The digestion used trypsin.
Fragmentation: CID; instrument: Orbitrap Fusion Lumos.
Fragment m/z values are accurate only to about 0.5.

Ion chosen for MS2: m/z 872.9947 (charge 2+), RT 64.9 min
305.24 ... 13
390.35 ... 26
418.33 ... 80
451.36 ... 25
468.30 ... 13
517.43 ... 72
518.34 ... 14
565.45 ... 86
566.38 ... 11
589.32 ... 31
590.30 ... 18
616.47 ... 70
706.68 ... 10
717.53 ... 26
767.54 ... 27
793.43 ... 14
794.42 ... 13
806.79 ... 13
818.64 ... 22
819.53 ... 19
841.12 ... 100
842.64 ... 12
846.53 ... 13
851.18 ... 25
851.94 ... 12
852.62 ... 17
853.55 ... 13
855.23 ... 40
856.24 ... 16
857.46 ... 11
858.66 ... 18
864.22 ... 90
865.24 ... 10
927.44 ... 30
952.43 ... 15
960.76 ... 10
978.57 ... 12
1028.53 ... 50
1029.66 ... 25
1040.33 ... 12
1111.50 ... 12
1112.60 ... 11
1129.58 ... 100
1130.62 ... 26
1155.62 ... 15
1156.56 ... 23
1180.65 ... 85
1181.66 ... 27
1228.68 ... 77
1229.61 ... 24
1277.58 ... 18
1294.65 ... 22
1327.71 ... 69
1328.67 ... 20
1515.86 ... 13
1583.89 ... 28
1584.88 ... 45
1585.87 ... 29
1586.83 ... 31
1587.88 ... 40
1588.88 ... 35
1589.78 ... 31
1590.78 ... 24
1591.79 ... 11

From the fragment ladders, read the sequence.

The 2+ precursor ion, m/z 872.9947, has neutral mass 1743.975 Da.

y series, read from the C-terminus, beginning at water plus a proton (19.018):
y1 451.36: +432.34 = K(+304.21)
y 767.54: +316.18 = a gap (could be C(+57.02) + R, in either order)
y 927.44: +159.90 = C(+57.02)
y 1028.53: +101.09 = T
y 1129.58: +101.05 = T
y 1228.68: +99.10 = V
y 1327.71: +99.03 = V
How far from the last y ion to MH+? 417.27 = L/I with the terminal +304.21

Take a proton (1.007) as the start and read the b series from the N-terminus:
b1 418.33: +417.32 = L/I with the terminal +304.21
b2 517.43: +99.10 = V
b3 616.47: +99.04 = V
b4 717.53: +101.06 = T
b5 818.64: +101.11 = T
b6 978.57: +159.93 = C(+57.02)
b8 1180.65: +202.08 = a gap (could be A + M, or D + S, or T + T, in either order)
b9 1294.65: +114.00 = N
MH+ - H2O - last b ion: 432.32 = K(+304.21)

Sequence with mass gaps: [+304.2071]-LVVTTC[+57.0215][gap 202.08]NK[+304.2071]. L is written for L/I.

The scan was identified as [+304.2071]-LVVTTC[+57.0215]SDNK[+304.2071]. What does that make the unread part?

Gap 202.08 -> SD (202.059)
The whole peptide comes to 1743.969 Da, against 1743.975 measured.

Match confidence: high
Peak annotations: 390.35 = a(1), 418.33 = b(1), 451.36 = y(1), 517.43 = b(2), 518.34 = b(2) 13C, 565.45 = y(2) or y(7)++, 616.47 = b(3), 717.53 = b(4), 767.54 = y(4), 818.64 = b(5), 864.22 = p-H2O++, 927.44 = y(5), 978.57 = b(6), 1028.53 = y(6), 1029.66 = y(6) 13C, 1129.58 = y(7), 1130.62 = y(7) 13C, 1180.65 = b(8), 1181.66 = b(8) 13C, 1228.68 = y(8), 1229.61 = y(8) 13C, 1277.58 = b(9)-NH3, 1294.65 = b(9), 1327.71 = y(9), 1328.67 = y(9) 13C